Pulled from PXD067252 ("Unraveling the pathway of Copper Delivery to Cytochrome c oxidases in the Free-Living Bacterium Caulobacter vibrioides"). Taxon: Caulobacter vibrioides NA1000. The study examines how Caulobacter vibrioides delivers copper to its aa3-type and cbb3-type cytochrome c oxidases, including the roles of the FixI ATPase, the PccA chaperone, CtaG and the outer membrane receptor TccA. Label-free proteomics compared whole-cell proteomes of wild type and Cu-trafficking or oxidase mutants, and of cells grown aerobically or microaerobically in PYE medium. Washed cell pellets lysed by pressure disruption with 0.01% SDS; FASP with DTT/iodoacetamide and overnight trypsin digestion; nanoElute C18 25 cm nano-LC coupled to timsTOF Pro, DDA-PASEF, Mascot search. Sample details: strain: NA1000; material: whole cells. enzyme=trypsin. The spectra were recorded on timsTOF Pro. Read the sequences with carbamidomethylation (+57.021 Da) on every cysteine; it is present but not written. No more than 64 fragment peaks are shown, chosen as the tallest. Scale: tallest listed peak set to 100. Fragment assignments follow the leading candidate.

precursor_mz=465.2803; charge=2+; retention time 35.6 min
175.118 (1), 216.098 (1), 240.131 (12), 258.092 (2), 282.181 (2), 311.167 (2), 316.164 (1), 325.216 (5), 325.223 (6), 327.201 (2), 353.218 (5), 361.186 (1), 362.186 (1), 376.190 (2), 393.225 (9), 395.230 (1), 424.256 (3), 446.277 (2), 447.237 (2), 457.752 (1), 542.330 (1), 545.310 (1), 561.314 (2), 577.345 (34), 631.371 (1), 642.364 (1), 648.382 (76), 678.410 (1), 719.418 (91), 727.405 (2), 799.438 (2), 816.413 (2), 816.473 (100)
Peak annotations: 175.118 y1 +R, 393.225 y3 +FA, 577.345 y5 +LA, 648.382 y6 +A, 719.418 y7 +A, 816.473 y8 +P, 282.181 b3 +IPA, 353.218 b4 +A, 447.237 y4-NH3, 799.438 y8-NH3, 325.223 a4, 327.201 internal AALA, 424.256 internal PAALA
First choice: IPAALAFAR
Reliability: near certain
Next best: n/a
Formula: C44H72N12O10 | Theoretical neutral mass: 928.5494 Da | Precursor mass error: -3.6 ppm | Intensity explained: 89% | Bonds covered: 6 of 8 | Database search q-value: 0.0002 | Protein: 2-oxoacid ferredoxin oxidoreductase Vor (vor, A0A0H3CCR2) | Residues: 253-261 | Taxon: Caulobacter vibrioides | Stretches of unproven order: L5-A6, F7-A8